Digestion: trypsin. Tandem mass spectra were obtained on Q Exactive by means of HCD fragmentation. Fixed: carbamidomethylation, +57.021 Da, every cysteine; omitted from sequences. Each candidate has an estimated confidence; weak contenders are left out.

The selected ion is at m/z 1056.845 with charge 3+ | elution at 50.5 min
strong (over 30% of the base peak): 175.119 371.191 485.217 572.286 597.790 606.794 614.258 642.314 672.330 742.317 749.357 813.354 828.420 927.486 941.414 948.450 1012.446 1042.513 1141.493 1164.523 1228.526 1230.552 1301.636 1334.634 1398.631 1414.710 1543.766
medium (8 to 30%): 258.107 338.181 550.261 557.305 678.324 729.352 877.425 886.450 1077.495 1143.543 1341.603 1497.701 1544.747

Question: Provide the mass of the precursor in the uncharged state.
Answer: From (m/z − 1.00728) × 3 we get 3167.513 Da.

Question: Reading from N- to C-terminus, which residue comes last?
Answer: R = arginine.

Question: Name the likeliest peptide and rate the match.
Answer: RAETVDGVVDTSALEQVGLSEAQAQEM[Oxidation]YR [confident, 99%]

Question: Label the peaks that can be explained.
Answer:
  175.12 y1
  258.11 internal EQ
  338.18 y2
  371.19 internal LEQ
  485.22 y3
  550.26 y4-CH4SO
  557.31 b5
  572.29 b11²⁺
  606.79 b12-H2O²⁺
  614.26 y4
  642.31 b13-H2O²⁺
  672.33 b6
  678.32 y5-CH4SO
  729.35 b7
  742.32 y5
  749.36 y13²⁺
  813.35 y6
  828.42 b8
  877.43 b17-NH3²⁺
  927.49 b9
  941.41 y7
  948.45 y8-CH4SO
  1012.45 y8
  1042.51 b10
  1077.50 y9-CH4SO
  1141.49 y9
  1164.52 y10-CH4SO
  1228.53 y10
  1301.64 b13
  1334.63 y12-CH4SO
  1341.60 y11
  1398.63 y12
  1414.71 b14
  1497.70 y13
  1543.77 b15

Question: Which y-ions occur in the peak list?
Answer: y1, y2, y3, y4, y5, y6, y7, y8, y9, y10, y11, y12 and y13.